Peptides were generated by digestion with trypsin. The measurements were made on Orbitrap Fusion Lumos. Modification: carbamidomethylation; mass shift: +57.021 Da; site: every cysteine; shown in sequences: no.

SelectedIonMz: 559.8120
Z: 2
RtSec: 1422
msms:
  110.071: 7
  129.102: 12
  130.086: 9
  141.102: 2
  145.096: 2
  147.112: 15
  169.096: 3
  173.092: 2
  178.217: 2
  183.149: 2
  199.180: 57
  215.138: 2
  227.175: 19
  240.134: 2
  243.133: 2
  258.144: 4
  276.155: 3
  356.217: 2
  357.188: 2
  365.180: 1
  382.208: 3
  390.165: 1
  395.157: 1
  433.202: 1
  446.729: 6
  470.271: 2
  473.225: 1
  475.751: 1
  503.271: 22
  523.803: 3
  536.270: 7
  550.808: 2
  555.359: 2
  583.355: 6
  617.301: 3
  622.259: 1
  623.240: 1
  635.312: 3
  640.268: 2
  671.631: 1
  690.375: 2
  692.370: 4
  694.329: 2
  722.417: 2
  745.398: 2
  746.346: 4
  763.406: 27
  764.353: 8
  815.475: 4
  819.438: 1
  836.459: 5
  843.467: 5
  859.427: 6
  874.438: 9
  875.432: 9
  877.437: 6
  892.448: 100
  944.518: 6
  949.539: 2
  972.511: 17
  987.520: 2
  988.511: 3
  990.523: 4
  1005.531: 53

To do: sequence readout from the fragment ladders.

The precursor appears at m/z 559.8120 with charge 2+; its neutral mass is 1117.609 Da.

Start at 19.018 (water plus a proton) and follow the y series from the C-terminus:
y1 147.112: +128.094 = K
y2 276.155: +129.043 = E
y4 536.270: +260.115 = possibly L/I + M(+15.99), or P + Y (order not shown)
y5 692.370: +156.100 = R
y6 763.406: +71.036 = A
y7 892.448: +129.042 = E
y8 1005.531: +113.083 = L/I
Remainder from the last y ion to MH+: 113.09 = L/I

Take a proton (1.007) as the start and read the b series from the N-terminus:
b2 227.175: +226.168 = maybe L/I + L/I
b3 356.217: +129.042 = E
b5 583.355: +227.138 = possibly A + R, or L/I + N, or Q + V (order not shown)
b7 843.467: +260.112 = possibly L/I + M(+15.99), or P + Y (order not shown)
b8 972.511: +129.044 = E
MH+ - H2O - last b ion: 128.10 = K

These singly charged ions give only part of the sequence: LLEAR[260.112]EK. Mass does not tell L from I, so L stands for either.

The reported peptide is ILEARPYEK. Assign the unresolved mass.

The gap of 260.112 is PY, calculated 260.116.
Its calculated mass is 1117.613 Da, and the precursor gives 1117.609.

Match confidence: secure
Identified fragments:
m/z 129.102: y1-18
m/z 130.086: y1-17
m/z 147.112: y1
m/z 199.180: a2
m/z 215.138: internal-LE-28
m/z 227.175: b2
m/z 243.133: internal-LE
m/z 258.144: y2-18
m/z 276.155: y2
m/z 356.217: b3
m/z 357.188: internal-EAR
m/z 382.208: y6^2
m/z 390.165: internal-PYE
m/z 446.729: y7^2
m/z 470.271: internal-LEAR
m/z 503.271: y8^2
m/z 536.270: y4
m/z 550.808: p-18^2
m/z 555.359: a5
m/z 583.355: b5
m/z 692.370: y5
m/z 745.398: y6-18
m/z 763.406: y6
m/z 815.475: a7
m/z 843.467: b7
m/z 874.438: y7-18
m/z 892.448: y7
m/z 944.518: a8
m/z 972.511: b8
m/z 987.520: y8-18
m/z 988.511: y8-17
m/z 1005.531: y8